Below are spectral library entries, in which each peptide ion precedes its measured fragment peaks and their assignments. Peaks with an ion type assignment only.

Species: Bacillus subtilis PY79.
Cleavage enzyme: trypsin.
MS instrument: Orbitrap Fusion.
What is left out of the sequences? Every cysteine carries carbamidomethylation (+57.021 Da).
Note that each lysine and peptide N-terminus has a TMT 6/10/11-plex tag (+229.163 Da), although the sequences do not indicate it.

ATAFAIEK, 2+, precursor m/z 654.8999
[
(120.081 5) (imm F)
(230.171 100) (whole tag)
(273.213 14) (a1)
(301.208 20) (b1)
(374.261 7) (a2)
(376.277 42) (y1)
(391.200 3) (int(TAFA))
(402.256 22) (b2)
(445.299 7) (a3)
(473.294 28) (b3)
(505.320 26) (y2)
(592.367 13) (a4)
(618.404 18) (y3)
(620.363 37) (b4)
(663.405 6) (a5)
(689.442 22) (y4)
(691.400 52) (b5)
(776.488 4) (a6)
(804.484 21) (b6)
(836.510 19) (y5)
(907.546 12) (y6)
(933.527 15) (b7)
(1008.595 18) (y7)
]
Chance of being right: 0.99